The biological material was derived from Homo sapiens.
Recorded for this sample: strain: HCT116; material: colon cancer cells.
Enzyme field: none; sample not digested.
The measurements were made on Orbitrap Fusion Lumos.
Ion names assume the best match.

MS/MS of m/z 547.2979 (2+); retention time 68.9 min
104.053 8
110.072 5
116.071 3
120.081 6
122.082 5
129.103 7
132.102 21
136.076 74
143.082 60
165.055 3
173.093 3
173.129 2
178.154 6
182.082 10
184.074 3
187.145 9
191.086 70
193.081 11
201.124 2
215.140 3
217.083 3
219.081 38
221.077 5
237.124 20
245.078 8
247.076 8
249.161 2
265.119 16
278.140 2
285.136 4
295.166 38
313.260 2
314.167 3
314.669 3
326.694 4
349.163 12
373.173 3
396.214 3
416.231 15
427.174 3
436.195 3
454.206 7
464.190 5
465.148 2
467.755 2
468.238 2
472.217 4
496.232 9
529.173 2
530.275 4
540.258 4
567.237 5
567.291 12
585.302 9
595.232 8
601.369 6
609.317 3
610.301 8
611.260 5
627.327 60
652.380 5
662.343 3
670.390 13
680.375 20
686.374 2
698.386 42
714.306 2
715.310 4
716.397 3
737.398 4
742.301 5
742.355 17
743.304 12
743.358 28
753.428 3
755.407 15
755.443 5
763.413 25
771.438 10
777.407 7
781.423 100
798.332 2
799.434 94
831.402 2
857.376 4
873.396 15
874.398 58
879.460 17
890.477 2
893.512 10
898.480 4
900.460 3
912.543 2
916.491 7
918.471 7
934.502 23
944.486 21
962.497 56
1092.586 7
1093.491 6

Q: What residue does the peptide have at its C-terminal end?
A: Leucine or isoleucine (L/I).

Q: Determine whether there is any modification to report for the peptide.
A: No modification to report.

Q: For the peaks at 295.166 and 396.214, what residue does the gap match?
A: Gap 101.048: threonine (T), residue mass 101.048.

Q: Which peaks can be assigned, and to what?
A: {"132.10": "y1+", "136.08": "imm(Y)", "173.09": "a2+", "295.17": "y2+", "396.21": "y3+", "454.21": "b4-H2O+", "472.22": "b4+", "567.29": "b5-H2O+", "585.30": "b5+", "670.39": "a6+", "680.38": "b6-H2O+", "698.39": "b6+", "771.44": "a7+", "781.42": "b7-H2O+", "799.43": "b7+", "893.51": "y7+", "934.50": "a8+", "944.49": "b8-H2O+", "962.50": "b8+"}

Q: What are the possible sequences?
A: EADRLITYL (99%)
Looks chimeric with: SMMDPNHFL [z=2] - b2+ 219.08, y3+ 416.23, b4+ 465.15, y4+ 530.28, y5+ 627.33, y6+ 742.36, y7+ 873.40